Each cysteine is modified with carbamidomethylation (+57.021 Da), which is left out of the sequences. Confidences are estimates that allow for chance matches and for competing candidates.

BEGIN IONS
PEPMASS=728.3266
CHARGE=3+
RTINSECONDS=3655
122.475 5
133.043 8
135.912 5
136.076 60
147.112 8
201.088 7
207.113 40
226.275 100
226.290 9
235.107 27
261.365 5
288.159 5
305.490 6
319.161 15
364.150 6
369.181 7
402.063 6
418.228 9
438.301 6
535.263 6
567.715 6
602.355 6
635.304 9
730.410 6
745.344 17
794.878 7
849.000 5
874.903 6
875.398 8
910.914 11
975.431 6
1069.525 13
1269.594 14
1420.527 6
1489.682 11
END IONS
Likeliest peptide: YAEACVGYAESHDQALVGDK
Reliability: confident, 99%
Modified residues: only the fixed ones | Elemental formula: C93H139N25O34S | Calculated monoisotopic mass: 2181.9637 Da | Precursor error: -2.6 ppm | Intensity explained: 60% | Bonds covered: 12 of 19 | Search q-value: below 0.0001 | Source protein: 1,4-alpha-glucan branching enzyme (CHLRE_10g444700v5, A0A2K3DAR1) | Species: Chlamydomonas reinhardtii | Observed mass: 2181.958 Da
Interpreted peaks: 133.043 [immonium C(cam)], 136.076 [immonium Y], 147.112 [y1], 201.088 [int(AE)], 207.113 [a2], 235.107 [b2], 319.161 [y3], 364.150 [b3], 418.228 [y4], 535.263 [y10(2+)], 602.355 [y6], 635.304 [y12(2+)], 730.410 [y7], 745.344 [y14(2+)], 794.878 [y15(2+)], 874.903 [y16(2+)], 875.398 [y16(2+) isotope], 1069.525 [y10], 1269.594 [y12], 1489.682 [y14]

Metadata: Organisms in this study: Synechocystis sp. PCC 6803 and Chlamydomonas reinhardtii. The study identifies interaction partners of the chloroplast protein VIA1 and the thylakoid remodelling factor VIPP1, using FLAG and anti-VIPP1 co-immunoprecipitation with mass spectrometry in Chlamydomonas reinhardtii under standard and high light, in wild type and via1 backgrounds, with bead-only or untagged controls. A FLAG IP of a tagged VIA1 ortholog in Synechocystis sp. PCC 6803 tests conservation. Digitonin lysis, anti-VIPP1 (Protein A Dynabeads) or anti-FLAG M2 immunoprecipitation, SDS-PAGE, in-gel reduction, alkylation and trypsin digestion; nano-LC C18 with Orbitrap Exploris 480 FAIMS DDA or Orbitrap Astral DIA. Conditions of this sample: extract: co-immunoprecipitation eluate, in-gel trypsin digest. Protease: trypsin. Fragmentation was carried out by HCD.